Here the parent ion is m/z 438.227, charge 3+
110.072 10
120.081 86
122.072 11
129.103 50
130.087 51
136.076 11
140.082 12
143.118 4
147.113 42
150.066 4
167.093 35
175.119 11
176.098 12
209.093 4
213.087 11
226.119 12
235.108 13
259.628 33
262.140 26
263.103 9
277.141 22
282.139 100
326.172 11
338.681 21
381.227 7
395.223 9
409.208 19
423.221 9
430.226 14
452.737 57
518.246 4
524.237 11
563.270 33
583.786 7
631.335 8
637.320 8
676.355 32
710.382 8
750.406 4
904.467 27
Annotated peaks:
| m/z | ion |
|---|---|
| 147.113 | y1 +K |
| 262.140 | y2 +D |
| 409.208 | y3 +F |
| 524.237 | y4 +D |
| 637.320 | y5 +I |
| 750.406 | y6 +L |
| 176.098 | b2++ +(+57.02)-HR |
| 563.270 | b4 +PD |
| 282.139 | b4++ |
| 676.355 | b5 +L |
| 338.681 | b5++ |
| 395.223 | b6++ +I |
| 904.467 | b7 +D |
| 452.737 | b7++ |
| 583.786 | b9++ +FD |
| 129.103 | y1-H2O |
| 130.087 | y1-NH3 |
| 167.093 | a1 |
| 213.087 | int(PD) |
| 235.108 | int(DF-CO) |
| 263.103 | int(DF) |
| 326.172 | int(PDL) |
| 110.072 | imm(H) |
| 120.081 | imm(F) |
Best hit: (+57.02)-HRPDLIDFDK
Est. probability: 0.35
Competing matches: H(+57.02)RPDLIDFDK (confidence 0.25); HRPD(+57.02)LIDFDK (confidence 0.05)
Positional isomers that this scan does not fully resolve.
Neutral mass: 1311.659 Da

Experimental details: Species: Homo sapiens. Sample conditions: material: brain tumor tissue; clinical group: meningioma. The proteins were cleaved with trypsin. Instrument: Q Exactive (fragmentation by HCD).